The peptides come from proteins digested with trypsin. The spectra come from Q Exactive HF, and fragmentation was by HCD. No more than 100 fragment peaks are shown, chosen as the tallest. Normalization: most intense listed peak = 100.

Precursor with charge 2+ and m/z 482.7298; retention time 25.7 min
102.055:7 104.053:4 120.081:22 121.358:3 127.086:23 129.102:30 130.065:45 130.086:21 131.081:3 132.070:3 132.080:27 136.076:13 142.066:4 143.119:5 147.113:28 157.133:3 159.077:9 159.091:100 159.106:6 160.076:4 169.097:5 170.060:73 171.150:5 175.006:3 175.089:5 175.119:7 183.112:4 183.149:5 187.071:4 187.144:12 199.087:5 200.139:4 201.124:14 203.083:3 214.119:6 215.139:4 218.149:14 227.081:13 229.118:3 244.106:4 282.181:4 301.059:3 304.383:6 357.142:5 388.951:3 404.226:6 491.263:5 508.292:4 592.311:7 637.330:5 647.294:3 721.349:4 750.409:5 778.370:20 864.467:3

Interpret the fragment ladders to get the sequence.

The 2+ precursor at m/z 482.7298 corresponds to a neutral mass of 963.445 Da.

In the y series, reading runs from the C-terminus and begins at water plus a proton (19.018):
y1 147.113: +128.095 = K
y2 218.149: +71.036 = A
y3 404.226: +186.077 = W
y4 491.263: +87.037 = S
y5 592.311: +101.048 = T
y6 721.349: +129.038 = E
y7 778.370: +57.021 = G
From the last y ion to the intact peptide (MH+): 186.08 = W

It matches WGETSWAK, which is 963.445 Da by calculation.

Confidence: very high, 99%
Peak identities: immonium W = 159.091; y1-H2O = 129.102; y1 = 147.113; y1-NH3 = 130.086; y7 = 778.370; y2-NH3 = 201.124; y2 = 218.149; y5 = 592.311; immonium E = 102.055; y3 = 404.226; y4 = 491.263; y2-H2O = 200.139; y6 = 721.349; b2 = 244.106